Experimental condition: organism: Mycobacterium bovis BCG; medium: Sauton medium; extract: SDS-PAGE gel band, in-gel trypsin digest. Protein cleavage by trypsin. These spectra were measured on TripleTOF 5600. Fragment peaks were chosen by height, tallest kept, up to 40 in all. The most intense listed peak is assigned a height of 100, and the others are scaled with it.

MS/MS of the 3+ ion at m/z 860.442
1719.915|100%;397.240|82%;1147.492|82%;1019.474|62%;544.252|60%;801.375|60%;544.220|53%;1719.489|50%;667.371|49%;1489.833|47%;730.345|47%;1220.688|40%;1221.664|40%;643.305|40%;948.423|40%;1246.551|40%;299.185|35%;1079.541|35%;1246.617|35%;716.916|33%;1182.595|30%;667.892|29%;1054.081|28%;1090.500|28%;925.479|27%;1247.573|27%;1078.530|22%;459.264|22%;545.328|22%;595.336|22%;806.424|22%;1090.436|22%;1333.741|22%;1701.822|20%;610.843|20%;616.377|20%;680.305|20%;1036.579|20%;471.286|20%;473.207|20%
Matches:
1) TPVVPAALQNTAGIVGAAM(ox)ASVADTTH | 90%
Modifications: oxidation on M19
Calculated mass: 2578.3061 Da
Backbone bonds with an ion: 9 of 26
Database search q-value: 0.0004
Explained peaks:
b4	397.240
y4	473.207
y6	643.305
y7	730.345
y8	801.375
y9	948.423
y11	1090.500
y12	1147.492
y25-17^2	1182.595
y13	1246.551
b14	1333.741
b16	1489.833